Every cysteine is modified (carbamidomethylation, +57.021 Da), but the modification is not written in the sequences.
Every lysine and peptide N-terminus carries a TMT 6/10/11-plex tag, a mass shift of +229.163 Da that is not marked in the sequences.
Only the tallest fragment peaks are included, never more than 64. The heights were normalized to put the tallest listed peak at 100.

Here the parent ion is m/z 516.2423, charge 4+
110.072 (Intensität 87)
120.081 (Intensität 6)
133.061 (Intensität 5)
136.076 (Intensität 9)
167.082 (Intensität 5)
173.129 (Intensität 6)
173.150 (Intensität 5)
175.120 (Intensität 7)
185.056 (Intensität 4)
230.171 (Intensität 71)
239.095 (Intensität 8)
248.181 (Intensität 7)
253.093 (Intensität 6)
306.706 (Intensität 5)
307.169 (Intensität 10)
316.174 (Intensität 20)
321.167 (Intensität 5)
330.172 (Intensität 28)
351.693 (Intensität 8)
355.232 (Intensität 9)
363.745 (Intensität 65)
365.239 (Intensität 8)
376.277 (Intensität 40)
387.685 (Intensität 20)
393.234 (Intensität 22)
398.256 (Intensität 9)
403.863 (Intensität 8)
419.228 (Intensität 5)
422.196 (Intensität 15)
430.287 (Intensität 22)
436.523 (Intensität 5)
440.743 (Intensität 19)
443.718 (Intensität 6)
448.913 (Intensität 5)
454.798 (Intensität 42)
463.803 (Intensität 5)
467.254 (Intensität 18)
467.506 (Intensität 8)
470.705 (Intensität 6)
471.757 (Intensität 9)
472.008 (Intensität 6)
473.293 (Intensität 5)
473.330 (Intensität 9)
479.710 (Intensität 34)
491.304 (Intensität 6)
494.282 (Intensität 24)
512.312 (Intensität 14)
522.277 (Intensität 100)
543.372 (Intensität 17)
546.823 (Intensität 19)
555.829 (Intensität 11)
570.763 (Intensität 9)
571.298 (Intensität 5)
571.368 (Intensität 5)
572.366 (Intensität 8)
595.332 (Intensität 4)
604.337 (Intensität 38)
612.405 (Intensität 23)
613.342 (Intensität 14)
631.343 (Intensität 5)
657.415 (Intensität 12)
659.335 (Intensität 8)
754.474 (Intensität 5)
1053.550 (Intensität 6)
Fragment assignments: y1 (376.28); y4²⁺ (363.75); b1 (393.23); b2 (522.28); b3 (659.34); b3²⁺ (330.17); b4²⁺ (387.69); y3-NH3 (612.41); y3-NH3²⁺ (306.71); y4-NH3²⁺ (355.23); y5-H3PO4²⁺ (398.26); y6-H3PO4²⁺ (454.80); y7-H3PO4²⁺ (512.31); b3-H2O²⁺ (321.17); b5-H3PO4²⁺ (422.20); b6-H3PO4²⁺ (479.71); a1 (365.24); a2 (494.28); a3 (631.34); internal-HD (253.09); Imm-H (110.07); Imm-Y (136.08); intact tag (230.17)
Peptide candidates: {"YEHDS[Phospho]DLS[Phospho]PPRK": "almost certain"}
Formula: C78[13C]8H136N20[15N]2O32P2; Precursor error: +1.2 ppm; Explained intensity: 63%; Protein match: BUD13 homolog (Bud13, Q8R149); Organism: Mus musculus

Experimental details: In terms of species, the sample is from Mus musculus. Conditions of this sample: strain: C57BL/6J; material: pancreatic islets.